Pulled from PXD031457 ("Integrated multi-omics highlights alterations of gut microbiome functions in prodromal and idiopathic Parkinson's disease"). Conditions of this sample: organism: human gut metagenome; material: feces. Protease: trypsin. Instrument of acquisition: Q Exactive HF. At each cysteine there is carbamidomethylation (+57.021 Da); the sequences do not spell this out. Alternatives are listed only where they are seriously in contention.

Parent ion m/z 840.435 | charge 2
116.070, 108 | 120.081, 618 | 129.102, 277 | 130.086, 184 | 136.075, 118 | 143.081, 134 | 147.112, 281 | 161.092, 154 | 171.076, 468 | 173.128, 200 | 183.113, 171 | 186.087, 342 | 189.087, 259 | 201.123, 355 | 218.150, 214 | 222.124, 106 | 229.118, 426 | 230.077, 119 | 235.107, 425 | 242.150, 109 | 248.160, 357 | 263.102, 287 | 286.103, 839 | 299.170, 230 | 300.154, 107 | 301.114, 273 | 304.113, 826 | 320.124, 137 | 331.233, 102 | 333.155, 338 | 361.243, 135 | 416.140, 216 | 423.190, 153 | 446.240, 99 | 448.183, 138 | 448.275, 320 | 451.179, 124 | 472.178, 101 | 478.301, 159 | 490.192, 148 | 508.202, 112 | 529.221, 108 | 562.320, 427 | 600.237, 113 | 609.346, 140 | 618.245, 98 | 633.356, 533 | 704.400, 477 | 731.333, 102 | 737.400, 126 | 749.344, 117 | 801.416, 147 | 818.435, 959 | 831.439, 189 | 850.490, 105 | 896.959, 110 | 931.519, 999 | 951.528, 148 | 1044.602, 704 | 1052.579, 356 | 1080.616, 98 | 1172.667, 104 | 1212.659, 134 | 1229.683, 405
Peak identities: 147.112 [y1 +K], 248.160 [y2 +T], 361.243 [y3 +L], 448.275 [y4 +S], 562.320 [y5 +N], 633.356 [y6 +A], 818.435 [y8 +NA], 931.519 [y9 +L], 1044.602 [y10 +L], 1172.667 [y11 +Q], 1229.683 [y12 +G], 189.087 [b2 +ST], 304.113 [b3 +D], 451.179 [b4 +F], 508.202 [b5 +G], 749.344 [b7 +QL], 129.102 [y1-H2O], 130.086 [y1-NH3], 801.416 [y8-NH3], 1212.659 [y12-NH3], 171.076 [b2-H2O], 286.103 [b3-H2O], 490.192 [b5-H2O], 618.245 [b6-H2O], 731.333 [b7-H2O], 161.092 [a2], 423.190 [a4], 143.081 [int. AA], 173.128 [int. SL-CO], 183.113 [int. SL-H2O], 186.087 [int. GQ], 201.123 [int. SL], 235.107 [int. DF-CO], 242.150 [int. QL], 263.102 [int. DF], 299.170 [int. GQL], 320.124 [int. DFG], 333.155 [int. FGQ], 446.240 [int. FGQL], 448.183 [int. DFGQ], 120.081 [immonium F]
Call: STDFGQLLNAANSLTK (prob. 99%)
Mods: none
Formula: C72H118N20O26
Theoretical neutral mass: 1678.8526 Da
Matched intensity: 76%
Bond coverage: 13 of 15
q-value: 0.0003
Observed mass: 1678.855 Da